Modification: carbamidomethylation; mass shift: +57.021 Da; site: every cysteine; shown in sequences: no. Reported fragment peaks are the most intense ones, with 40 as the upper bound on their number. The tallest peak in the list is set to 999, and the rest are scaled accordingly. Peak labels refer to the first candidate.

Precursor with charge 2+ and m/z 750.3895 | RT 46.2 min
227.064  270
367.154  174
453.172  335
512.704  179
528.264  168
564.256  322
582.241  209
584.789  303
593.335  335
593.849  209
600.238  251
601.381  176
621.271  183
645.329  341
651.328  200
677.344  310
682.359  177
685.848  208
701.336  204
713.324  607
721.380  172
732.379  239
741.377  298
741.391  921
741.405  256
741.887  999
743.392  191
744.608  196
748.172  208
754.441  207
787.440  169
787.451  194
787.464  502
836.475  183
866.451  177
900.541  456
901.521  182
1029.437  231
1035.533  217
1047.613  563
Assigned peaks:
- 227.06: b2-H2O
- 453.17: b4
- 564.26: b10 2+
- 582.24: b5-H2O
- 600.24: b5
- 601.38: y5
- 677.34: b12 2+
- 713.32: b6
- 741.39: p-H2O 2+
- 741.89: p-NH3 2+
- 787.45: y7
- 900.54: y8
- 1047.61: y9
Interpretation: EDAHFIGEEVLLK (99%)
Mods: none
Formula: C68H106N16O22
Theoretical neutral mass: 1498.7668 Da
Share of listed intensity explained: 48%
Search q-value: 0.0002
From protein: aminomethyltransferase (NEF87_002430, A0ABY6HRW2)
Position in protein: 279-291
Order taken from the database: E1-H4, G7-E8, E9-V10

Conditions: In terms of species, the sample is from Candidatus Lokiarchaeum ossiferum. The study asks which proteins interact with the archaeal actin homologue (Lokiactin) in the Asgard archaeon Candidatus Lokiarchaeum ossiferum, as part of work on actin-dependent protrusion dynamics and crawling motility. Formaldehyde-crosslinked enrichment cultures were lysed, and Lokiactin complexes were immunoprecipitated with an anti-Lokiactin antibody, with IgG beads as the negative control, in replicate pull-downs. Sample conditions: material: formaldehyde-crosslinked cell lysate; treatment: anti-Lokiactin antibody pull-down; extract: immunoprecipitation, on-bead digest. Enzyme: trypsin. Source instrument: timsTOF HT.